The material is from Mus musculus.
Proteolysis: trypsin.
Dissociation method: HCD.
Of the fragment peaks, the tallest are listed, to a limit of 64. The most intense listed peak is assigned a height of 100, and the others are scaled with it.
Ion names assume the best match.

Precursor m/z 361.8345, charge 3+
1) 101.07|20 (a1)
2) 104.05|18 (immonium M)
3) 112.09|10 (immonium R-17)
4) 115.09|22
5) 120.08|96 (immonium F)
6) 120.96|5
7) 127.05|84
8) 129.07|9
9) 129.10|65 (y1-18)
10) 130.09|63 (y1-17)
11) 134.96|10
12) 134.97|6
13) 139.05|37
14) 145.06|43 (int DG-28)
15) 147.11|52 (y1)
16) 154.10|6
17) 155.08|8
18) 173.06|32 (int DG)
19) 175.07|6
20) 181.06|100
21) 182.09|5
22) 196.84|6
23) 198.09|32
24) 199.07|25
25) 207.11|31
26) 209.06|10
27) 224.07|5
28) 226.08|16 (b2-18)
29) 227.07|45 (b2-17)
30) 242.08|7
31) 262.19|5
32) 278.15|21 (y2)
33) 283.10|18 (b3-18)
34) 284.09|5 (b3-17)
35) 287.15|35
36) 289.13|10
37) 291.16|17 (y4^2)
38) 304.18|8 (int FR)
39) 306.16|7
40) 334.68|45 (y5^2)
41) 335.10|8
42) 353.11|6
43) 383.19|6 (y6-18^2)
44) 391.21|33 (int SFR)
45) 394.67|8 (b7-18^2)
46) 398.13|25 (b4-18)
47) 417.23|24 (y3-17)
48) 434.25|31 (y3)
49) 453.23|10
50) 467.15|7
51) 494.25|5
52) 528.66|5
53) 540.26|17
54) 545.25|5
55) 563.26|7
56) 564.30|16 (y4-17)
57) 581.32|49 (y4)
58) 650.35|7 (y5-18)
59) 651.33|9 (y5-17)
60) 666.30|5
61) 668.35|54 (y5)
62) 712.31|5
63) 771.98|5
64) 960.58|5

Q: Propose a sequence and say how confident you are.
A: QDGDSFRMK
Confidence: near certain, 99%

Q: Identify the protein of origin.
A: Cytoplasmic dynein 1 heavy chain 1 (Dync1h1, Q9JHU4), residues 682 to 690.

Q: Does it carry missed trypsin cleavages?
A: 1 left uncut: after R7.